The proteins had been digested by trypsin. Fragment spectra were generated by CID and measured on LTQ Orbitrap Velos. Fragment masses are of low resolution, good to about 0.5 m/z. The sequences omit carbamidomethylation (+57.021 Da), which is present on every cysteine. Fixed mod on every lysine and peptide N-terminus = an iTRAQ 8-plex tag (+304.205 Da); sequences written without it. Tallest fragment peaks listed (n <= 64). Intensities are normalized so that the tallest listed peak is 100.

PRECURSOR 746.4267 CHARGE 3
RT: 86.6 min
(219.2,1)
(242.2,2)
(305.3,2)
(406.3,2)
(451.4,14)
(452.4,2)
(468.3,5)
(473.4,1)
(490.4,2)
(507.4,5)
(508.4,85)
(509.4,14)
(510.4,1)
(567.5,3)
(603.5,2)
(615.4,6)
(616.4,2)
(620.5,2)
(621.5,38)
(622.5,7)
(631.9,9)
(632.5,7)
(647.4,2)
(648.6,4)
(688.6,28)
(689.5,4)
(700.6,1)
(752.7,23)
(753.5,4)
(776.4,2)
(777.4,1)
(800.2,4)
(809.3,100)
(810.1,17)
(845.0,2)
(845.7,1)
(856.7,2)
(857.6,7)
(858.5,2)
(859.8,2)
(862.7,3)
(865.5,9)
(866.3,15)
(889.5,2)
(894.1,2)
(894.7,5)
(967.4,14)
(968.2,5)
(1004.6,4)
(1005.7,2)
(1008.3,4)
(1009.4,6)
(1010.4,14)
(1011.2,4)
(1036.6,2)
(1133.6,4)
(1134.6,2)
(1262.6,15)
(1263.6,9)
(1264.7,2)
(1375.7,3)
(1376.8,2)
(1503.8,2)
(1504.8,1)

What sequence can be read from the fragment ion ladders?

The precursor ion at m/z 746.4267 carries charge 3+, so its neutral mass is 2236.258 Da.

y ladder as read from the C-terminus, with water plus a proton (19.018) as the base:
y1 451.4: +432.4 = K(+304.21)
y2 508.4: +57.0 = G
y3 621.5: +113.1 = L/I
y5 862.7: +241.2 = a gap that could be L/I + Q
Remaining mass between the last y ion and MH+: 1374.6 = a gap that this step does not resolve

With a proton (1.007) as the starting point, the b ladder from the N-terminus reads:
b1 468.3: +467.3 = Y with the terminal +304.21
b2 615.4: +147.1 = F
b4 857.6: +242.2 = a gap that could be E + L/I, or N + Q
b5 1004.6: +147.0 = F
b6 1133.6: +129.0 = E
b7 1262.6: +129.0 = E
b8 1375.7: +113.1 = L/I
b9 1503.8: +128.1 = Q

The complement of y 621.5 lies 113.0 from b 1503.8: L/I

Reading, N- to C-terminus: YF[gap 242.2]FEELQLLGK (unresolved stretches are given as masses). L is written for L/I.

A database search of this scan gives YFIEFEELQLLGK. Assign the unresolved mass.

- IE: calculated 242.127, observed 242.2
Calculated mass 2236.260 Da; observed 2236.258 Da.

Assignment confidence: almost certain
Fragment ions: 451.4 = y1, 452.4 = y1 isotope, 468.3 = b1, 490.4 = y2-H2O, 508.4 = y2, 509.4 = y2 isotope, 567.5 = b6²⁺, 603.5 = y3-H2O, 615.4 = b2, 616.4 = b2 isotope, 621.5 = y3, 622.5 = y3 isotope, 631.9 = b7²⁺, 688.6 = b8²⁺, 752.7 = b9²⁺, 800.2 = b10-H2O²⁺, 809.3 = b10²⁺, 857.6 = b4, 858.5 = b4 isotope, 862.7 = y5, 865.5 = b11²⁺, 894.1 = b12²⁺, 1004.6 = b5, 1005.7 = b5 isotope, 1133.6 = b6, 1134.6 = b6 isotope, 1262.6 = b7, 1263.6 = b7 isotope, 1375.7 = b8, 1376.8 = b8 isotope, 1503.8 = b9, 1504.8 = b9 isotope